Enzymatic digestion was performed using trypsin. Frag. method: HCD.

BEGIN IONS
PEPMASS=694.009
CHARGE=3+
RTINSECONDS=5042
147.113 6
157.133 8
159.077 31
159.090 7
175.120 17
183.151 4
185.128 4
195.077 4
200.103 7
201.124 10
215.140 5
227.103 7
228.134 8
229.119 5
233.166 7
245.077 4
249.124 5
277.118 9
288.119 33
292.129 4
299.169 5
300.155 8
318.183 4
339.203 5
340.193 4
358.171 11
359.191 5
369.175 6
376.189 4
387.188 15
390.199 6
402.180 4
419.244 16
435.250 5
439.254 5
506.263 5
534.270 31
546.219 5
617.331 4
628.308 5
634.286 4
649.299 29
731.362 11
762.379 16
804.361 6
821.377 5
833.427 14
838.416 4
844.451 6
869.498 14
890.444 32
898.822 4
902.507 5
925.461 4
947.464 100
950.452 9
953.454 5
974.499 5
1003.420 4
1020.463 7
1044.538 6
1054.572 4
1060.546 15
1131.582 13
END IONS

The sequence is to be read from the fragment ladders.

In neutral form, the 3+ precursor at m/z 694.009 has a mass of 2079.005 Da.

From the C-terminus, the y series, with water plus one proton (19.018) as its origin:
y1 175.120: +156.102 = R
y3 419.244: +244.124 = a mass that would fit F + P, or L/I + M
y4 534.270: +115.026 = D
y5 649.299: +115.029 = D
y6 762.379: +113.080 = L/I
y7 833.427: +71.048 = A
y8 890.444: +57.017 = G
y9 947.464: +57.020 = G
y10 1060.546: +113.082 = L/I
y11 1131.582: +71.036 = A
End of the y ladder to MH+: 948.43 = an unread stretch

Stepping through the b ions from the N-terminus, beginning from a proton (1.007):
b2 159.077: +158.070 = a mass that would fit A + S, or G + T
b3 288.119: +129.042 = E
b4 387.188: +99.069 = V
b? 821.377: +434.189 = an unread stretch
b? 1020.463: +199.086 = a mass that would fit A + Q

Given the precursor mass, the b ion at 821.377 and the y ion at 1131.582 break bonds that are 128.06 apart: Q

Sequence with mass gaps: <158.070>EV<434.189>QALGGALDD<244.124>R. Leu and Ile weigh the same, so both are written L.

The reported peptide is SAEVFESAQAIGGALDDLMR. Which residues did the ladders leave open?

- SA: calculated 158.069, observed 158.070
- FESA: calculated 434.180, observed 434.189
- LM: calculated 244.125, observed 244.124
Peptide mass: 2078.994 Da (calculated).

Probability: 0.99
Ions assigned: y1 (175.120); y3 (419.244); y4 (534.270); y5 (649.299); y6 (762.379); y7 (833.427); y8 (890.444); y9 (947.464); y10 (1060.546); y11 (1131.582); b2 (159.077); b3 (288.119); b4 (387.188); b8 (821.377); b10 (1020.463); y16-H2O++ (838.416); b4-H2O (369.175); a4 (359.191); int AI-CO (157.133); int AI (185.128); int AQ (200.103); int EV-CO (201.124); int IGG (228.134); int EV (229.119); int FE-CO (249.124); int FE (277.118); int AEV (300.155); int SAQA (358.171); int EVF (376.189)